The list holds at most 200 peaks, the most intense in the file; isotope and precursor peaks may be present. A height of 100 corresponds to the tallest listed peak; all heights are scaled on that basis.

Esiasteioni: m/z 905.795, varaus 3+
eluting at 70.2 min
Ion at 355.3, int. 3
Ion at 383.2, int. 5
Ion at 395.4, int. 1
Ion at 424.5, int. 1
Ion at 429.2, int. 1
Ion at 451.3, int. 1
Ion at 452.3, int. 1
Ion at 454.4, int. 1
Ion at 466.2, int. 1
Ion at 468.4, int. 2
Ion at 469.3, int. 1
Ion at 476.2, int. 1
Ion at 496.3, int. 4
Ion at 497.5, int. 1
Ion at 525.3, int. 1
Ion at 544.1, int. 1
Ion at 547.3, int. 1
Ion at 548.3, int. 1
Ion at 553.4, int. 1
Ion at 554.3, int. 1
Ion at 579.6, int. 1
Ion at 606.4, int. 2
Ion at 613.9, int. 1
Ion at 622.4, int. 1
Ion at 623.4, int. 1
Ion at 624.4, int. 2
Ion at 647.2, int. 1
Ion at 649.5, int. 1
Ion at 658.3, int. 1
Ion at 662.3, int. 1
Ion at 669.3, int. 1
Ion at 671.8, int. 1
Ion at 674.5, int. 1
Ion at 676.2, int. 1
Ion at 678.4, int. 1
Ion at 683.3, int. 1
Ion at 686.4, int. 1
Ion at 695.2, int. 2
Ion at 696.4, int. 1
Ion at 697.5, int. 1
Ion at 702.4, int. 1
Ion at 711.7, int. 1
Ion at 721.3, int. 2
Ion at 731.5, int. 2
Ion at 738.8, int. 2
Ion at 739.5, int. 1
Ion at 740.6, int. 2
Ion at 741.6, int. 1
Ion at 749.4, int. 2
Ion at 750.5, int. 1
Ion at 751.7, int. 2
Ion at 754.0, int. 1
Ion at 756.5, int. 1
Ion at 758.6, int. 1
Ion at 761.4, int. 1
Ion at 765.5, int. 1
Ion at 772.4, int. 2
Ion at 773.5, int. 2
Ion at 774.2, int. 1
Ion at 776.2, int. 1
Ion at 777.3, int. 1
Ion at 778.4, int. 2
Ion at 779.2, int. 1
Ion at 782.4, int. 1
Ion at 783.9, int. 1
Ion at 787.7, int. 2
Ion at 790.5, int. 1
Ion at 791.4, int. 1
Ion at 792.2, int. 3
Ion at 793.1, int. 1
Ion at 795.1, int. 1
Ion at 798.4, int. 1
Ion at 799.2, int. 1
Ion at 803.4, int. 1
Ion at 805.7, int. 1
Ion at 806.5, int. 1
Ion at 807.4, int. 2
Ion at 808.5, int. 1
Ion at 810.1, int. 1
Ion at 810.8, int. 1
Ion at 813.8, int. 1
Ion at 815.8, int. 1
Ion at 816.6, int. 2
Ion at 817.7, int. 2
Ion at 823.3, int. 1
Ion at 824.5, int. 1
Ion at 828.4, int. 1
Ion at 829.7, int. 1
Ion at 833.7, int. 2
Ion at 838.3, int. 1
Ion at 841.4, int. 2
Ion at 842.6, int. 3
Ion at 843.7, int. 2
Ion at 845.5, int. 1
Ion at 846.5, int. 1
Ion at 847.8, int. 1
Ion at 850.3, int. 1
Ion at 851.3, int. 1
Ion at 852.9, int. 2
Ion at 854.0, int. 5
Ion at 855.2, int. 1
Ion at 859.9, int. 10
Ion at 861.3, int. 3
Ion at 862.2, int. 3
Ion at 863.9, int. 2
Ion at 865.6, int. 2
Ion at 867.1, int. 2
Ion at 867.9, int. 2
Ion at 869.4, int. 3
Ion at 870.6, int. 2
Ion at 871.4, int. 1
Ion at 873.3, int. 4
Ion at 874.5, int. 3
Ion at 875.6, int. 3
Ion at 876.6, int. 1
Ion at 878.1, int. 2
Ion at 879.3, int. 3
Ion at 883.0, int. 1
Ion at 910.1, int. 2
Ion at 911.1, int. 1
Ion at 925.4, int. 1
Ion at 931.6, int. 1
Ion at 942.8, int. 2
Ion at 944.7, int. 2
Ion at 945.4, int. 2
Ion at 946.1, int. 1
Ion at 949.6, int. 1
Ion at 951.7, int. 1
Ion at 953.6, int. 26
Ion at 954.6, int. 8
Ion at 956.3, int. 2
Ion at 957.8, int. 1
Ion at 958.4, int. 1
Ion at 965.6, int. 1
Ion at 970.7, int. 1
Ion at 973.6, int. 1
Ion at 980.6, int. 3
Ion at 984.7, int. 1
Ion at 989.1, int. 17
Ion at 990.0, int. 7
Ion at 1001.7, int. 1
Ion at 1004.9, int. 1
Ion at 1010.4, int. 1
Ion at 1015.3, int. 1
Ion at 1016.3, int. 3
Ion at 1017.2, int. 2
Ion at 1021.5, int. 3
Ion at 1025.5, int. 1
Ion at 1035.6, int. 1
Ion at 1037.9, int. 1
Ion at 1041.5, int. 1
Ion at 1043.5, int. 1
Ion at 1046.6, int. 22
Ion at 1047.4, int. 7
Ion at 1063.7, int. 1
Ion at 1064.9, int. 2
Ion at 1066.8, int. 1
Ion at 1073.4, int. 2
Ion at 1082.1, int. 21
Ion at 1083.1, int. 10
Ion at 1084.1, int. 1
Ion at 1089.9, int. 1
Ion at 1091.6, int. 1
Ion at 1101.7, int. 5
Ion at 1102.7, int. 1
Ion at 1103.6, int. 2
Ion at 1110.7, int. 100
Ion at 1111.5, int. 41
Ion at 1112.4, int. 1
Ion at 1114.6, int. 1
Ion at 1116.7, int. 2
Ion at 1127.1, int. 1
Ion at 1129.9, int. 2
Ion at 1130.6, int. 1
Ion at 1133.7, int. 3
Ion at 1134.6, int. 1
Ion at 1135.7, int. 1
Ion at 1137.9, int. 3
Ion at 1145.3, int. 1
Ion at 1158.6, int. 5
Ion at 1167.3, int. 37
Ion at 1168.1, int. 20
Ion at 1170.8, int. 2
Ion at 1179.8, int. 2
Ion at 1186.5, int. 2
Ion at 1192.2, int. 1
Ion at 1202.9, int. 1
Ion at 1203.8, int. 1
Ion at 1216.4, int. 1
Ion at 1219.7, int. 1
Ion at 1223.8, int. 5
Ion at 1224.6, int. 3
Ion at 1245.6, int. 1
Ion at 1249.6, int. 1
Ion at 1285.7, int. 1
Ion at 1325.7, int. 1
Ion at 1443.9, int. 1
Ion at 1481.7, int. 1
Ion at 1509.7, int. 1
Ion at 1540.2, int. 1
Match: GVLILGADASPYDVVSHFPVMAEEAK [90%]
Formula: C123H191N29O38S
Calculated mass: 2714.3626 Da
Backbone bonds with an ion: 10 of 25
Precursor neutral mass: 2714.363 Da
What each peak is:
ion	m/z
y21 2+	1110.7
y22 2+	1167.3
y17 2+	953.6
y19 2+	1046.6
y20 2+	1082.1
y18 2+	989.1
y23 2+	1223.8
b4	383.2
y24 3+	854.0
y10	1158.6
b5	496.3
y9	1021.5
a4	355.3
b7	624.4
a5	468.4
b5 iso1	497.5

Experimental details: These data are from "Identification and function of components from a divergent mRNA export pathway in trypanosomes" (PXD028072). This sample is of Trypanosoma cruzi Dm28c origin. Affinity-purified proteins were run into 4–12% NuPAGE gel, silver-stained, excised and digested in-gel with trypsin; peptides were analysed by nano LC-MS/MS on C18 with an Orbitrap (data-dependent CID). Sample conditions: strain: Dm28c; treatment: pull-down bait TcSub2. The digesting enzyme was trypsin. Instrument for these spectra: LTQ Orbitrap XL ETD. Fragment m/z values are accurate only to about 0.5.